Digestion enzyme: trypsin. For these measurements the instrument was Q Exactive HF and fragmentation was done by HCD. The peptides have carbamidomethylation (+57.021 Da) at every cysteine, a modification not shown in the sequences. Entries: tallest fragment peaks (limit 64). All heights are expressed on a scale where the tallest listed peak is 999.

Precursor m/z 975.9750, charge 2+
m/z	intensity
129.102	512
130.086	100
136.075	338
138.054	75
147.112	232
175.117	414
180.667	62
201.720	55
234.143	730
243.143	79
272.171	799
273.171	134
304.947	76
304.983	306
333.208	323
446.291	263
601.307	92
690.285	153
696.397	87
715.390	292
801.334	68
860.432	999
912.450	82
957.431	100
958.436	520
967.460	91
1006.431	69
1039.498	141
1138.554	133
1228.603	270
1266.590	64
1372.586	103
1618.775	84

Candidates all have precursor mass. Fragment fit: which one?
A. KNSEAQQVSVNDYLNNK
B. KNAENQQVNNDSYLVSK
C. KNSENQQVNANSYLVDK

Candidate B, KNAENQQVNNDSYLVSK.

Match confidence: firm, 99%
Fragment matches:
129.102	y1-H2O
130.086	y1-NH3
136.075	Y immonium
147.112	y1
234.143	y2
243.143	b2
333.208	y3
446.291	y4
696.397	y6
912.450	b8
967.460	precursor-NH3^2+
1039.498	y9
1138.554	y10
1618.775	b14